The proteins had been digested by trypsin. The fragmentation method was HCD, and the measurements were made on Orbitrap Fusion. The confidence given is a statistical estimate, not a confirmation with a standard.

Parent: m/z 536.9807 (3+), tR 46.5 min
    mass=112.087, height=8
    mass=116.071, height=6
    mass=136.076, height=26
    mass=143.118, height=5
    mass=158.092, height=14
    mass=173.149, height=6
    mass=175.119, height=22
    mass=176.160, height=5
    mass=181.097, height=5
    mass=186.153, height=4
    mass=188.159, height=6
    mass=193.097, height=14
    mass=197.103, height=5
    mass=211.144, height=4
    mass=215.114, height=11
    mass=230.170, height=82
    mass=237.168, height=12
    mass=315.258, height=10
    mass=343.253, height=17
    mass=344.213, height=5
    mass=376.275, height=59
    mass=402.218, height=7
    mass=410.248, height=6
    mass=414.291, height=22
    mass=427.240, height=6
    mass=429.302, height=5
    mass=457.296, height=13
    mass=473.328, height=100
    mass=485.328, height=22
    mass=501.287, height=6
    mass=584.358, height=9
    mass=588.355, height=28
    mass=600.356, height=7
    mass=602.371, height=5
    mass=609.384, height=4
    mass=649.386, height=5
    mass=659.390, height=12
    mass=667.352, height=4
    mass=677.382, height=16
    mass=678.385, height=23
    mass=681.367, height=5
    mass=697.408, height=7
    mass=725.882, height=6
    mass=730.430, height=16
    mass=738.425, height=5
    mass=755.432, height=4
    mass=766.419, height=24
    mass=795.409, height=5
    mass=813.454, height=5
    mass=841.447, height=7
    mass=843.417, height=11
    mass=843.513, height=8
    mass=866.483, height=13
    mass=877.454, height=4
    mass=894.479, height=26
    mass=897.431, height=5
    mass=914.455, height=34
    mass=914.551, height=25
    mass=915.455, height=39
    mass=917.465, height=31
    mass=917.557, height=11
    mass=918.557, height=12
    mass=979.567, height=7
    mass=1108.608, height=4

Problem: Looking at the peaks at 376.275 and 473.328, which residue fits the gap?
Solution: The match is proline (P): gap 97.053, residue mass 97.053.

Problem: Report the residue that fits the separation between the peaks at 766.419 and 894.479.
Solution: Gap of 128.060 observed, consistent with residue mass 128.059 for glutamine (Q).

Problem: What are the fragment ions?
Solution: 112.087 imm. R-NH3, 230.170 intact tag, 237.168 y2²⁺, 376.275 y1, 427.240 b4, 473.328 y2, 584.358 y3-H2O, 602.371 y3, 738.425 a7, 755.432 y11²⁺, 766.419 b7, 843.513 y5, 866.483 a8, 877.454 b8-NH3, 894.479 b8

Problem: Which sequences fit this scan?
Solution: VNGRPLEQIEPK[TMT6plex]
Assignment confidence: near certain

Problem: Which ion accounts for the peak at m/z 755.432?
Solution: Assignment for m/z 755.432: y11²⁺, i.e. the last 11 residues (NGRPLEQIEPK), charge 2+.